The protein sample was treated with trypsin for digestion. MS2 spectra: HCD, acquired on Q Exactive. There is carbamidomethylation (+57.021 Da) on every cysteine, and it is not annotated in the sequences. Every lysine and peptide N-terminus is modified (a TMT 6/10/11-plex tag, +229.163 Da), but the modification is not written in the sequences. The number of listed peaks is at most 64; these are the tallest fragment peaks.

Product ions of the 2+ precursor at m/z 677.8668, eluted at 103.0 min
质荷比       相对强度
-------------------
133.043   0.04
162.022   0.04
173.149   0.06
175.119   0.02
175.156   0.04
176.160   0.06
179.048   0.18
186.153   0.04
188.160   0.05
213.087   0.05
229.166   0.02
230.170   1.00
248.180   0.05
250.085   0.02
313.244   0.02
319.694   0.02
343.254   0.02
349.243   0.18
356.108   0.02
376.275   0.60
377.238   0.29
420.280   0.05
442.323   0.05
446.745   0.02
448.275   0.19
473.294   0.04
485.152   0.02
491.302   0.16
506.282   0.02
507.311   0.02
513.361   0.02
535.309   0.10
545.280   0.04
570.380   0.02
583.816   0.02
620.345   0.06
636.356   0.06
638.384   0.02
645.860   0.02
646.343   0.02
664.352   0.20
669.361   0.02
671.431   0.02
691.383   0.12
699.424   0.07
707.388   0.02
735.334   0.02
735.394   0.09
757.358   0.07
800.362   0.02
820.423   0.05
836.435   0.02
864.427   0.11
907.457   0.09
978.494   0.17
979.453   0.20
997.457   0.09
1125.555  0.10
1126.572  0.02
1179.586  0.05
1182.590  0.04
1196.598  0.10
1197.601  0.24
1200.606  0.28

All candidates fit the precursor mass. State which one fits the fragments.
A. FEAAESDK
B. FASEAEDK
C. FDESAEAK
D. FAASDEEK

Select B (FASEAEDK).

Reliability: 99%
Peak annotations: y1 (376.28) | y2 (491.30) | y3 (620.35) | y4 (691.38) | y5 (820.42) | y6 (907.46) | y7 (978.49) | b1 (377.24) | b2 (448.28) | b3 (535.31) | b4 (664.35) | b5 (735.39) | b6 (864.43) | b7 (979.45) | y2-H2O (473.29) | b4-H2O (646.34) | a1 (349.24) | a2 (420.28) | a3 (507.31) | a4 (636.36) | a5 (707.39) | a6 (836.44) | cleaved tag (230.17)